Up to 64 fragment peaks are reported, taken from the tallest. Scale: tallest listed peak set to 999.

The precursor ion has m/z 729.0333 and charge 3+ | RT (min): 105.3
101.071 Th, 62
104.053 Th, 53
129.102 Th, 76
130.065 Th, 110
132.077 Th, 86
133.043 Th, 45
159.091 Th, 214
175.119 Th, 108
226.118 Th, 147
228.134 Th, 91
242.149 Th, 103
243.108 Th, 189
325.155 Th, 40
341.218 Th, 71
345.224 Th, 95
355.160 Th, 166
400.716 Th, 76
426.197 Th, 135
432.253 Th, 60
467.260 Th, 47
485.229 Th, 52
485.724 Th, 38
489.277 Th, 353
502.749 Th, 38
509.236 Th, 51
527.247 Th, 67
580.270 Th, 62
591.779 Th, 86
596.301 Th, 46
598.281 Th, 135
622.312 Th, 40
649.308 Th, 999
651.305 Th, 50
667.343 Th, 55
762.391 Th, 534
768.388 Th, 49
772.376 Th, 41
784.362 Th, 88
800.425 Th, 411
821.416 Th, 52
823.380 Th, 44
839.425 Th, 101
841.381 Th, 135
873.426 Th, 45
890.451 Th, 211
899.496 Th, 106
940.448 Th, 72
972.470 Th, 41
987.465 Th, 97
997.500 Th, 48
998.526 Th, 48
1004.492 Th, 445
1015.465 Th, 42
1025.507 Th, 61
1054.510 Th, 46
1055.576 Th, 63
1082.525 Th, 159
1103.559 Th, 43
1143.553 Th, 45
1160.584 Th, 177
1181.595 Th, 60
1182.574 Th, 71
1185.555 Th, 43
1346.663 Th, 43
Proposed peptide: AGIPQEATAWGVNQLC[+57.0215]GSGLR
Posterior probability: 0.99
Error: +1.6 ppm
Matched intensity: 71%
Precursor neutral mass: 2184.078 Da
Marked peaks:
| m/z | ion |
|---|---|
| 101.07 | a2 |
| 133.04 | imm. C(cam) |
| 159.09 | imm. W |
| 175.12 | y1 |
| 226.12 | int(PQ) |
| 242.15 | b3 |
| 243.11 | int(NQ) |
| 325.16 | y6 2+ |
| 345.22 | y3 |
| 355.16 | int(PQE) |
| 426.20 | int(PQEA) |
| 432.25 | y4 |
| 467.26 | b5 |
| 489.28 | y5 |
| 502.75 | y9 2+ |
| 527.25 | int(PQEAT) |
| 596.30 | b6 |
| 598.28 | int(PQEATA) |
| 649.31 | y6 |
| 667.34 | b7 |
| 762.39 | y7 |
| 768.39 | b8 |
| 821.42 | b9-H2O |
| 839.43 | b9 |
| 873.43 | y8-NH3 |
| 890.45 | y8 |
| 972.47 | y18 2+ |
| 987.47 | y9-NH3 |
| 1004.49 | y9 |
| 1025.51 | b10 |
| 1082.53 | b11 |
| 1103.56 | y10 |
| 1143.55 | y11-NH3 |
| 1160.58 | y11 |
| 1181.60 | b12 |
| 1346.66 | y12 |
Probably co-isolated: VQLIGADGENMGVVPTDQALR, charge 3, m/z 728.38; its peaks: b2 228.13, b3 341.22, y7 800.43, y8 899.50, b10 997.50, y10 1055.58, b12 1185.56

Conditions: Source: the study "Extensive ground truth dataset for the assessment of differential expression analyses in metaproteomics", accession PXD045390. Proteolytic enzyme: trypsin. Fragmentation was carried out by HCD, with Orbitrap Exploris 480 as the instrument.